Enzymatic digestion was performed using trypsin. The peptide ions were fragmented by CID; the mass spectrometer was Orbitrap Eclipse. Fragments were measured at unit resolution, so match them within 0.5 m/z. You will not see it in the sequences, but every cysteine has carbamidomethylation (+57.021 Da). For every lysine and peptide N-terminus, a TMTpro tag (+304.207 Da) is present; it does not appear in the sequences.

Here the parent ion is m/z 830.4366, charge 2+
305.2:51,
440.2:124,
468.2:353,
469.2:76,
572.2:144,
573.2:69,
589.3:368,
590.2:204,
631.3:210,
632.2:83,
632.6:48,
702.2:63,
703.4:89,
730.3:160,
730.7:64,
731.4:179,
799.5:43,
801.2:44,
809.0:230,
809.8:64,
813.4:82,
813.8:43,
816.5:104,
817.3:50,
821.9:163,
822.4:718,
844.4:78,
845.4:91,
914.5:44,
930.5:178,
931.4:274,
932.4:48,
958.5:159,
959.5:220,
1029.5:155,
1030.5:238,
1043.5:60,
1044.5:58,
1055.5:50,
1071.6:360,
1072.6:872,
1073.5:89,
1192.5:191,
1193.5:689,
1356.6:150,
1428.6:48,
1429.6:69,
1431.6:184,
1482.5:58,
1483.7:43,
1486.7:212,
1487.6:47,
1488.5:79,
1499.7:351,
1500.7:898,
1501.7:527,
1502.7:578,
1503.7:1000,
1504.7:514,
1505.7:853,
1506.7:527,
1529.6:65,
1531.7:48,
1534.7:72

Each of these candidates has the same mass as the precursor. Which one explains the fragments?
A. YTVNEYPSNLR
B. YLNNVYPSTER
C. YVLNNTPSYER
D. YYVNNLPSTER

D, YYVNNLPSTER. Matches (b and y ions) = 2 for A, 6 for B, 4 for C and 13 for D.

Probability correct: 99%
Assignments:
* 822.4 = precursor-NH3++
* 589.3 = y5
* 1071.6 = b6
* 468.2 = b1
* 631.3 = b2
* 1192.5 = y10
* 930.5 = y8
* 730.3 = b3
* 958.5 = b5
* 1029.5 = y9
* 1356.6 = b9
* 572.2 = y5-NH3
* 440.2 = a1
* 816.5 = y7 or a4
* 632.2 = b2 M+1
* 844.4 = b4
* 469.2 = b1 M+1
* 573.2 = y5-NH3 M+1
* 1043.5 = a6
* 799.5 = y7-NH3